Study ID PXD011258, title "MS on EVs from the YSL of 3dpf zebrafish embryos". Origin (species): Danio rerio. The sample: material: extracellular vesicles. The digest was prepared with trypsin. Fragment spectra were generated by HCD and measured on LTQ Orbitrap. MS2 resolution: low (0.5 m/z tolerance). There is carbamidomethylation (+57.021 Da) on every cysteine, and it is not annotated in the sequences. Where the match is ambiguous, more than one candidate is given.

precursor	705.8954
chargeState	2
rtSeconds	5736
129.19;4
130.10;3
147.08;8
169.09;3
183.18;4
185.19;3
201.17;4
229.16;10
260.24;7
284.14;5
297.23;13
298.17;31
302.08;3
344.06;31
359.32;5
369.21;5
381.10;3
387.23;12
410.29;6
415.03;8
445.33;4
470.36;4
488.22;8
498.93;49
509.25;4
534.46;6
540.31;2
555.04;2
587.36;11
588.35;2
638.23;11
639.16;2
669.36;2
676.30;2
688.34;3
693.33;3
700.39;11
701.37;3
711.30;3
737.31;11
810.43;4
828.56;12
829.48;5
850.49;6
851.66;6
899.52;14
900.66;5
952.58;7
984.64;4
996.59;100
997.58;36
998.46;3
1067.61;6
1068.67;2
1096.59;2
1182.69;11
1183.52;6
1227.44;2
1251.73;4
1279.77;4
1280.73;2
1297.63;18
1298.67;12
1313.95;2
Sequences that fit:
1. IS(+27.99)DAPAQIVEVLK (85%)
2. other (15%)
PTMs: formylation on S2 | Share of listed intensity explained: 72% | Cleavages seen: 12 of 12 | Measured neutral mass: 1409.776 Da
Identified fragments:
y1 147.08
a2 201.17
b2 229.16
y2 260.24
b3 344.06
y3 359.32
a4 387.23
b4 or y7²⁺ 415.03
y4-H2O 470.36
y4 488.22
y9²⁺ 498.93
y10²⁺ 534.46
y5 587.36
y5 isotope 588.35
b7-H2O 693.33
y6 700.39
y6 isotope 701.37
b7 711.30
y7-H2O 810.43
y7 828.56
y7 isotope 829.48
y8 899.52
y8 isotope 900.66
y9 996.59
y9 isotope 997.58
y10 1067.61
y10 isotope 1068.67
y11 1182.69
y11 isotope 1183.52
y12-H2O 1279.77
y12 1297.63
y12 isotope 1298.67